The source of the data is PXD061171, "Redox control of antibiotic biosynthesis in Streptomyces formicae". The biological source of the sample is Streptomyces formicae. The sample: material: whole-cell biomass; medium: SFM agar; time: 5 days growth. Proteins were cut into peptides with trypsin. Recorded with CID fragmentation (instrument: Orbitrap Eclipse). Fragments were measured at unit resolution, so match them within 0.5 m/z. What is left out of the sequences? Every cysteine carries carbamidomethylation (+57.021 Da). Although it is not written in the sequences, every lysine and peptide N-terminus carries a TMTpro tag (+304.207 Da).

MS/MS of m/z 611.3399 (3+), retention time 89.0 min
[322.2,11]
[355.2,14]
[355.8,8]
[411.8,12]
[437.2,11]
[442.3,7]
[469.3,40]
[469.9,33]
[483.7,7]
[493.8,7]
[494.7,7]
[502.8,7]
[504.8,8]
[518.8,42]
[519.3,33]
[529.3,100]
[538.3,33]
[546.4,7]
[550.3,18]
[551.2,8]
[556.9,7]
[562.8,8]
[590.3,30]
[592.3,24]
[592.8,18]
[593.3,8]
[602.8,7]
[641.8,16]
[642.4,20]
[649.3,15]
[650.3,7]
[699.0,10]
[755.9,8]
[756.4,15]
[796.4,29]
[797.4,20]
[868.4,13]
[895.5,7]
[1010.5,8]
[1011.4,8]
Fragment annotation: b7^2 518.8 | b6^2 469.3 | y6 796.4 | b8^2 592.3 | y4 550.3 | b9^2 641.8 | b11^2 756.4 | y5 649.3 | b4^2 355.2 | b5^2 411.8 | y2 322.2 | y3 437.2 | y8 1010.5 | y4 13C 551.2 | y7 895.5 | b1 442.3 | y5 13C 650.3
Sequence: HGPLLDVFVLDM(ox)R, probability 99%
Modifications: oxidation on M12; Error: -0.4 ppm; Matched intensity: 41%; Cleavages seen: 9 of 12; Protein: Putative secreted alkaline phosphatase (KY5_0421, A0A291Q135); Protein positions: 313-325; Species: Streptomyces formicae; Order not fixed by the main ion series: G2-L4, M12-R13